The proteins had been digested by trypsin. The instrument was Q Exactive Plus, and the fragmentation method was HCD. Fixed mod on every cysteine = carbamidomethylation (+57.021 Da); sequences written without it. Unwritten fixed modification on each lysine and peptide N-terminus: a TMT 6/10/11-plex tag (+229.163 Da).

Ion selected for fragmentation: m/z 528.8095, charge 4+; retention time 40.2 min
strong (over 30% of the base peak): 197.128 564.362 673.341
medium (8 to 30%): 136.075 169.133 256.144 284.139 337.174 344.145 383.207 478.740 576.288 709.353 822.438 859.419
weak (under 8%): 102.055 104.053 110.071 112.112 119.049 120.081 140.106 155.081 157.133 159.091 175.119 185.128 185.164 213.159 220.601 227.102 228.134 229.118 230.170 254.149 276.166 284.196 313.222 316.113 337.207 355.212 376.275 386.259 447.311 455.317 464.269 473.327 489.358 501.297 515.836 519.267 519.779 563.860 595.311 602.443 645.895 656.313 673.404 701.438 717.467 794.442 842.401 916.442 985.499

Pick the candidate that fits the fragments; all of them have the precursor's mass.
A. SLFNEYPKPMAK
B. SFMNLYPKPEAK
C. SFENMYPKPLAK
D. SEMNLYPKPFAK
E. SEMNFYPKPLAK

B.

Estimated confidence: 99%
Assigned peaks: E immonium = 102.06, M immonium = 104.05, F immonium = 120.08, Y immonium = 136.08, whole tag = 230.17, y4^2 = 337.21, y1 = 376.28, y2 = 447.31, b2 = 464.27, y5^2 = 515.84, y6^2 = 564.36, b3 = 595.31, y7^2 = 645.90, y4 = 673.40, b4 = 709.35, a5 = 794.44, b5 = 822.44, b6 = 985.50